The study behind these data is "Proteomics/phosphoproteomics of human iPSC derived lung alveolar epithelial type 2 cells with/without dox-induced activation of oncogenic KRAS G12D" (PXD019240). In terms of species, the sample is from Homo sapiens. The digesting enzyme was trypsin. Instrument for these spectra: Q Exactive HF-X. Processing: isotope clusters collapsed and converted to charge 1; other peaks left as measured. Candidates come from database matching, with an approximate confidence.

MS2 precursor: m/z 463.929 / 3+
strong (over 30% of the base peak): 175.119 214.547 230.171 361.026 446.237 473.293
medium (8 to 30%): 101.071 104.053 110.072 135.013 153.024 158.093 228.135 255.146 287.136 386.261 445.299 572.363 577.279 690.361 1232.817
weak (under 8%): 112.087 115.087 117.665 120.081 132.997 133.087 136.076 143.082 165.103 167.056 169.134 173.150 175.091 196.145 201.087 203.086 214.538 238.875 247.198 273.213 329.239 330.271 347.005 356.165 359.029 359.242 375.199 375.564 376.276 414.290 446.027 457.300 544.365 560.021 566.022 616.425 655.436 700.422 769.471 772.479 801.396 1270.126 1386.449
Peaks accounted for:
175.119: y1+
375.199: y3+
446.237: y4+
577.279: y5+
690.361: y6+
473.293: b2+
572.363: b3+
700.422: b4+
158.093: y1-NH3+
287.136: y2-NH3+
801.396: y7-NH3+
445.299: a2+
544.365: a3+
101.071: immonium Q
104.053: immonium M
112.087: immonium R-NH3
230.171: whole tag
Sequence: DK(+229.16)VQLMAAER 99%
Formula: C56[13C]4H105N16[15N]O18S
Share of listed intensity explained: 54%
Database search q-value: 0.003
Observed mass: 1388.765 Da